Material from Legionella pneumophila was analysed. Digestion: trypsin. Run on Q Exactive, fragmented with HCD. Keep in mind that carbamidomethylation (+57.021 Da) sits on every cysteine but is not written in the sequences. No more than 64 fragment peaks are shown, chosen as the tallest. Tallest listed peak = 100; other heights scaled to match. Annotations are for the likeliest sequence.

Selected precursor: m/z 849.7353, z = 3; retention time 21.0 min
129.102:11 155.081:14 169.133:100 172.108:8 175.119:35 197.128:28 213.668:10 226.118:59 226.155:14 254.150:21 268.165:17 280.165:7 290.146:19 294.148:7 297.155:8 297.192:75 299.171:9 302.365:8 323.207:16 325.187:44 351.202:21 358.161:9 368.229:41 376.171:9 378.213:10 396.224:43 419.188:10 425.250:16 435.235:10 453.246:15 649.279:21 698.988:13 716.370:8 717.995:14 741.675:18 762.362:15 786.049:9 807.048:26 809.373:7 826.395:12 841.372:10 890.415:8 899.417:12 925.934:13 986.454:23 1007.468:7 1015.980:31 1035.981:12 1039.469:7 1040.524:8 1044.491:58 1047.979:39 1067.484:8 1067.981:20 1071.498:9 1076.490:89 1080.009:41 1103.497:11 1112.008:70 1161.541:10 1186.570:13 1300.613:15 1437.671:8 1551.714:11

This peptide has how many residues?
It contains 24 residues.

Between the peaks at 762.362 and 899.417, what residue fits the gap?
Between the peaks lies a gap of 137.055, matching histidine (H), for which the residue mass is 137.059.

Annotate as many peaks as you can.
int. GP (155.081), int. PV-CO (169.133), y1+ (175.119), int. PV (197.128), b3+ (226.118), int. GPV (254.150), int. PVA (268.165), y2+ (290.146), a4+ (297.192), b4+ (325.187), a5+ (368.229), b5-H2O+ (378.213), b5+ (396.224), y3+ (419.188), a6+ (425.250), b6-H2O+ (435.235), b6+ (453.246), y5+ (649.279), y6+ (762.362), y22+++ (807.048), y15++ (890.415), y7+ (899.417), y16++ (925.934), y8+ (986.454), y18-CH4SO++ (1015.980), y18-NH3++ (1039.469), y19-CH4SO++ (1044.491), y18++ (1047.979), y19-H2O++ (1067.484), y19-NH3++ (1067.981), y19++ (1076.490), y20-CH4SO++ (1080.009), y20-NH3++ (1103.497), y20++ (1112.008), y21++ (1161.541), y10+ (1186.570), y11+ (1300.613), y12+ (1437.671), y13+ (1551.714)

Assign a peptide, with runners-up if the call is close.
AGPVAGPM(ox)AEVNHNSLSHLTEEDR
How sure: 99%
Close rivals: -